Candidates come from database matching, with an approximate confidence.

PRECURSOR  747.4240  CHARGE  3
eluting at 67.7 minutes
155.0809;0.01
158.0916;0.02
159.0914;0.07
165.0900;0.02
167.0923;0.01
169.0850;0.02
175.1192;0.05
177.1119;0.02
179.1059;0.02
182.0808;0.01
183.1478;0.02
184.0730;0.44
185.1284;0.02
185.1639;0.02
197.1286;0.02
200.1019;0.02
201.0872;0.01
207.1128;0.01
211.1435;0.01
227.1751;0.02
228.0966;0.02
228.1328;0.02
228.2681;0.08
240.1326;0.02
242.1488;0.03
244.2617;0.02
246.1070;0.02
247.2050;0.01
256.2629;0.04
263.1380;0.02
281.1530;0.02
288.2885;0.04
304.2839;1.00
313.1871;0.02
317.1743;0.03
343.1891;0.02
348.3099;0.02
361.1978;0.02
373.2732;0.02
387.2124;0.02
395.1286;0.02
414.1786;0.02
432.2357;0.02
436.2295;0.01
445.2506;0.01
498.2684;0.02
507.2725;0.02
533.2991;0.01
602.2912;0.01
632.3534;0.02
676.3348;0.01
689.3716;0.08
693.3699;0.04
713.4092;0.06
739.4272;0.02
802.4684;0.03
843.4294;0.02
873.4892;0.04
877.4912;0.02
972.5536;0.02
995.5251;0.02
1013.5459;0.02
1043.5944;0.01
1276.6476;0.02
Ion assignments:
175.1192 → y1+ +R
361.1978 → y2+ +W
432.2357 → y3+ +A
632.3534 → y5+ +TV
689.3716 → y6+ +G
802.4684 → y7+ +L
873.4892 → y8+ +A
972.5536 → y9+ +V
1043.5944 → y10+ +A
246.1070 → b2+ +[Carbamidomethyl]-ST
602.2912 → b5+ +WLG
843.4294 → b8+ +VAA
1013.5459 → b10+ +LG
158.0916 → y1-NH3+
343.1891 → y2-H2O+
228.0966 → b2-H2O+
414.1786 → b3-H2O+
995.5251 → b10-H2O+
159.0914 → imm. W
Rank 1: [Carbamidomethyl]-STWLGVAALGLAAVALGTVAWR
Chance of being right: 75%
Runners-up: something else, 25%
Neutral mass: 2239.250 Da

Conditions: Enzyme used for proteolysis: trypsin. Acquired with HCD fragmentation.